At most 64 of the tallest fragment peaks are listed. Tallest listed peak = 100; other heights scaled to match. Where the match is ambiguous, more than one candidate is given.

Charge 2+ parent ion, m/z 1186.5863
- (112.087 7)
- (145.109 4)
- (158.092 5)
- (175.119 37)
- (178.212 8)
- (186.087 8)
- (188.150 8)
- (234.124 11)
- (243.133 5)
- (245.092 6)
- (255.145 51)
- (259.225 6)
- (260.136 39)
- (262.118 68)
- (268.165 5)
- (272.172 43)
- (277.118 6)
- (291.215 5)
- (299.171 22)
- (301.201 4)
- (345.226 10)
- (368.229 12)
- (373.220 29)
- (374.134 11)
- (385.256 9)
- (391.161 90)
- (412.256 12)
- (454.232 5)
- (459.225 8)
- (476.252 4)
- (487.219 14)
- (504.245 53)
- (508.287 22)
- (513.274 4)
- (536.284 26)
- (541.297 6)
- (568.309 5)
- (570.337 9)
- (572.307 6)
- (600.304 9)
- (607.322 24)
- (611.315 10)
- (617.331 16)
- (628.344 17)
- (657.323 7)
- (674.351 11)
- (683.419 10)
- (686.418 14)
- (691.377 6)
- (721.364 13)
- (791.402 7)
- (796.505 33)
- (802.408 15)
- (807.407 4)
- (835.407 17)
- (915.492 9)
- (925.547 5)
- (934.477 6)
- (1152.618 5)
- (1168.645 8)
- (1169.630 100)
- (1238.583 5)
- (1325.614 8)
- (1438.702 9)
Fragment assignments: {"175.119": "y1", "628.344": "y6", "791.402": "y7", "1238.583": "y12", "1325.614": "y13", "1438.702": "y14", "260.136": "b1", "373.220": "b2", "536.284": "b3", "607.322": "b4", "721.364": "b5", "835.407": "b6", "934.477": "b7", "158.092": "y1-NH3", "513.274": "y5-H2O", "611.315": "y6-NH3", "345.226": "a2", "508.287": "a3", "807.407": "a6", "268.165": "internal-PGI", "454.232": "internal-PGIAD", "112.087": "R-NH3 immonium", "145.109": "intact tag"}
Shortlist:
#1 [+144.1021]-DLYANNVLSGGTTMYPGIADR, secure, 99%
Modifications: an iTRAQ 4-plex tag on the N-terminus; Elemental formula: C100[13C]3H162N27[15N]O34S; Calculated mass: 2371.1600 Da; Cleavages seen: 12 of 20; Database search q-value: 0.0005; Neutral mass: 2371.158 Da

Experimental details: The biological material was derived from Mus musculus. Sample details: material: sperm; itraq mix: Cmtm4 knockout and wild type. Peptides were produced with trypsin as the protease. Instrument | Q Exactive.